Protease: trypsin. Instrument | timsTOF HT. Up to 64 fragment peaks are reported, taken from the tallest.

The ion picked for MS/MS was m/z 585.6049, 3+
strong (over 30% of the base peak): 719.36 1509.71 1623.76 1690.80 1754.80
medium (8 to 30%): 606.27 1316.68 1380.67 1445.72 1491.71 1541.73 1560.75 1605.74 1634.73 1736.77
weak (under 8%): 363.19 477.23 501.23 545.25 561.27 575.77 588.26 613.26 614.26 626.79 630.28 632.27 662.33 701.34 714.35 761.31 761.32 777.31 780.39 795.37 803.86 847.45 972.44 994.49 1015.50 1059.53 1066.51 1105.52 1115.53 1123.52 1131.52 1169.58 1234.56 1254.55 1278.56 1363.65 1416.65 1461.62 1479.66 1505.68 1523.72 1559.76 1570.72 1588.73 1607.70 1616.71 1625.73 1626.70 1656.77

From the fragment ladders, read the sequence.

Converting the precursor at m/z 585.6049 (3+) to neutral mass gives 1753.793 Da.

y series | from C-terminus | start H2O + H+ (19.018):
y 363.19: +344.17 = a gap, left open
y 477.23: +114.04 = N
y 606.27: +129.04 = E
y 719.36: +113.09 = L/I
y 847.45: +128.09 = K
y 994.49: +147.04 = M(+15.99)
y 1123.52: +129.03 = E
y 1380.67: +257.15 = a gap (could be E + K, or R + T, in either order)
y 1509.71: +129.04 = E
y 1623.76: +114.05 = N
From the final y ion to the full peptide (MH+): 131.04 = M

b series from the N-terminal end, starting value H+ (1.007):
b 632.27: +631.26 = a gap, left open
b 761.31: +129.04 = E
b 1278.56: +517.25 = a gap, left open

Combined: MNE{257.15}EM[Oxidation]KLEN{344.17}. These steps give only the mass of each gap. Leu and Ile weigh the same, so both are written L.

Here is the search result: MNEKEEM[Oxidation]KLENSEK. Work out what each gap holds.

257.15 Da is KE, whose residues add up to 257.138.
344.17 Da is SEK, whose residues add up to 344.170.
Total: 1753.786 Da calculated, 1753.793 Da from the precursor.

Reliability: 0.99
Peaks accounted for:
mz,ion
1754.80,precursor
1623.76,y13
719.36,y6
1509.71,y12
606.27,y5
1380.67,y11
1605.74,y13-H2O
1445.72,y12-CH4SO
1491.71,y12-H2O
1316.68,y11-CH4SO
477.23,y4
994.49,y8
626.79,y10^2
847.45,y7
761.31,b6
972.44,b8-CH4SO
632.27,b5
803.86,y13-NH3^2
1059.53,y9-CH4SO
1559.76,y13-CH4SO
501.23,internal NEKE
1234.56,y10-H2O
1479.66,b12
701.34,y6-H2O
1131.52,b9-H2O
1123.52,y9
1363.65,y11-NH3
614.26,b5-H2O
363.19,y3
588.26,y5-H2O
1105.52,y9-H2O
1278.56,b10